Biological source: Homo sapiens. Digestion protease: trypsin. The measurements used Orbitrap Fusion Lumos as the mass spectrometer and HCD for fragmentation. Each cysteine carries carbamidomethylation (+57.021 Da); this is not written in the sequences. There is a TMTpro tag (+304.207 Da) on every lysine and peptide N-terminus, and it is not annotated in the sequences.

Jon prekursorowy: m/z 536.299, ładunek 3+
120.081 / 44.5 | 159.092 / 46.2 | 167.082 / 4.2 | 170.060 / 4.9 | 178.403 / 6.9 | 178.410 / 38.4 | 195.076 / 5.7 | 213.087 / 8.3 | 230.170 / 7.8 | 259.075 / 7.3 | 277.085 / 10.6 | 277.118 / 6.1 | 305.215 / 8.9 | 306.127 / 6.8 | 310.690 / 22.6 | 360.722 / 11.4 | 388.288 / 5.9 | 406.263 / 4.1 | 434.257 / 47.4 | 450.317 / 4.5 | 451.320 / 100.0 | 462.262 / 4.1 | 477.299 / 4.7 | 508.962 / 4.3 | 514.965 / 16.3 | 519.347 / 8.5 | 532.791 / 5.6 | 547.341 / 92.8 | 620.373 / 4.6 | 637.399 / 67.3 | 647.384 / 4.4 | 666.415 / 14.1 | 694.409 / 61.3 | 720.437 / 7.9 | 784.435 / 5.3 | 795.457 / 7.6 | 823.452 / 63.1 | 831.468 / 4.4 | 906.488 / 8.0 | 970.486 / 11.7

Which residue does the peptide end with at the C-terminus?
Lysine, i.e. K.

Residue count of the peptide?
Peptide length = 7 residues.

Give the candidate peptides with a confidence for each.
- ELFEM[Oxidation]WK (99%)

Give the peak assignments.
120.081 = Imm-F; 159.092 = Imm-W; 259.075 = internal-EM[Oxidation]-H2O; 277.085 = internal-EM[Oxidation]; 277.118 = internal-FE; 305.215 = cleaved tag; 310.690 = y_2-NH3 2+; 406.263 = a_1; 434.257 = b_1; 451.320 = y_1; 514.965 = parent-CH4SO 3+; 519.347 = a_2; 547.341 = b_2; 620.373 = y_2-NH3; 637.399 = y_2; 666.415 = a_3; 694.409 = b_3; 720.437 = y_3-CH4SO; 784.435 = y_3; 795.457 = a_4; 823.452 = b_4; 906.488 = b_5-CH4SO; 970.486 = b_5

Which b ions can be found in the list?
b1, b2, b3, b4 and b5.

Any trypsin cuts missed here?
Zero missed sites.

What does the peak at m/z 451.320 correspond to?
m/z 451.320: y_1, the last residue (K), charge 1+.

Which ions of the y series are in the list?
y1, y2 and y3.